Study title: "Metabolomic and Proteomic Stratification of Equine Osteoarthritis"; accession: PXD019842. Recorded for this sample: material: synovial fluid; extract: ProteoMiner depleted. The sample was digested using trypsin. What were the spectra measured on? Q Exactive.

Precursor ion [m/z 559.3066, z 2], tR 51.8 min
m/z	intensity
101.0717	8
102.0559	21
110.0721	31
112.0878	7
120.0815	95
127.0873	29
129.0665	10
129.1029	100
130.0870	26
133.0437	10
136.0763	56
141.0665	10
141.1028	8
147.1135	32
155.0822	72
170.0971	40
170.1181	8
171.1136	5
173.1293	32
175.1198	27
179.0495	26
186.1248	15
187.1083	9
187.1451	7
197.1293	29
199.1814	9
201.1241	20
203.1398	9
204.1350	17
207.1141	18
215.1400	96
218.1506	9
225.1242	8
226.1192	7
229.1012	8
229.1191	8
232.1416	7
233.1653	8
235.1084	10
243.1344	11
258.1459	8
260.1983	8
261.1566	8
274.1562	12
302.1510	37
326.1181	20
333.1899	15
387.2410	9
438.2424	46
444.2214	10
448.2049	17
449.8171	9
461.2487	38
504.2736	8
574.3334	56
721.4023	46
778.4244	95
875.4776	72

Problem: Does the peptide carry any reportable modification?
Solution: No, none to report.

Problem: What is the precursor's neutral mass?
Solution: Taking the proton mass 1.00728 off the m/z and then multiplying by 2 gives 1116.599 Da.

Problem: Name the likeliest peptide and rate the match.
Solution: ELPGFLQTGR
Confidence: firm

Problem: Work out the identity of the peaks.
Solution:
215.1400 → a(2)
778.4244 → y(7)
120.0815 → immonium F
155.0822 → internal PG
875.4776 → y(8)
574.3334 → y(5)
438.2424 → y(8)^2+
721.4023 → y(6)
461.2487 → y(4)
302.1510 → internal PGF
127.0873 → internal PG-CO
175.1198 → y(1)
102.0559 → a(1)
333.1899 → y(3)
243.1344 → b(2)
444.2214 → y(4)-NH3
225.1242 → b(2)-H2O
101.0717 → immonium Q
112.0878 → immonium R-NH3
232.1416 → y(2)

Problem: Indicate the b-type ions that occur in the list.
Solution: b2.

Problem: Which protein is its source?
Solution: S100 calcium binding protein P (S100P, F6Z563), residues 76 to 85.

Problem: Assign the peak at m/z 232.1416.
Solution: m/z 232.1416 is assigned as y(2), that is, the last 2 residues (GR), charge 1+.